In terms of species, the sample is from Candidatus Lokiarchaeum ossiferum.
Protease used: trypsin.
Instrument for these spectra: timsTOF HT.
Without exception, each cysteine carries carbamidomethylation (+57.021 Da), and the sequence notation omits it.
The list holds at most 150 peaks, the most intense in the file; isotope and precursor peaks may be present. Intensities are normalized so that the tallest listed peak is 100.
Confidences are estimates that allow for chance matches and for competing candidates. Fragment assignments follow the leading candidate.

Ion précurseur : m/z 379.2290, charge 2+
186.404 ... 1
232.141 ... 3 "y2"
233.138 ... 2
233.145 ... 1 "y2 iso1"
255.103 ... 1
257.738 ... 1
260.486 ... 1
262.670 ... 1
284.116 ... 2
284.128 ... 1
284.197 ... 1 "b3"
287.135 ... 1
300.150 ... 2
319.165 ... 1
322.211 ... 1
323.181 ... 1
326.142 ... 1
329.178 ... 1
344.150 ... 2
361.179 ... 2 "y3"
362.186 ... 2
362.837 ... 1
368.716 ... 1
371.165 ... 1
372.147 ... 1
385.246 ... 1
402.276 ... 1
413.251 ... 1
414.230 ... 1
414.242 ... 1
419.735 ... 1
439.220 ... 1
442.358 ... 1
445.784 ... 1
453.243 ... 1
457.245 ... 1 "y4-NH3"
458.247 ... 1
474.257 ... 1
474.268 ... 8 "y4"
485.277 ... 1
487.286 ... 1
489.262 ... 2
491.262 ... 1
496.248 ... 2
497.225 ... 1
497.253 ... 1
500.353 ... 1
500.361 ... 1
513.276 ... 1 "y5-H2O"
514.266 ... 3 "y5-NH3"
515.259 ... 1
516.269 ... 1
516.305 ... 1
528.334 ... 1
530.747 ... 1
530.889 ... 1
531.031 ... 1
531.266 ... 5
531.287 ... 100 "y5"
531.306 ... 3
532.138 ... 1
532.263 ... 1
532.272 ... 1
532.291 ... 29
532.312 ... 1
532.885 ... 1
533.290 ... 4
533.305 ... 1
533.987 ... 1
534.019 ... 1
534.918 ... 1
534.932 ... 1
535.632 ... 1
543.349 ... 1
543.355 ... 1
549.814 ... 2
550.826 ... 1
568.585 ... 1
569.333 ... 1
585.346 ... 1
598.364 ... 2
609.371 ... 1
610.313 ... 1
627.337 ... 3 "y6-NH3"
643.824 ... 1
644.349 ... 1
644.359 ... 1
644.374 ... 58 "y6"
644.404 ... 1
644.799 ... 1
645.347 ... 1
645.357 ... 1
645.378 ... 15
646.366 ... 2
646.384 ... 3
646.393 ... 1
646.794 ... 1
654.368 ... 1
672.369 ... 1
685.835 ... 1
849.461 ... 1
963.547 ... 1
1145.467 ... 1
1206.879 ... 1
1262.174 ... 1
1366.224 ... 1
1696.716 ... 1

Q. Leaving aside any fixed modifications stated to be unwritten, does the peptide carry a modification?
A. No, nothing to report.

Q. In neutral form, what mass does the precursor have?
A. 756.443 Da. Working: subtract the proton mass 1.00728 from the m/z, then multiply by 2.

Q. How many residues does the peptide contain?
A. 7 residues long.

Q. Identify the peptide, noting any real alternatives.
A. ILGLEGR (confident, 99%)

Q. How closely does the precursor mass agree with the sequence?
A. Theoretical m/z 379.2320; mass error -7.8 ppm.

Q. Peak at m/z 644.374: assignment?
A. Peak m/z 644.374 -> y6: the last 6 residues (LGLEGR), charge 1+.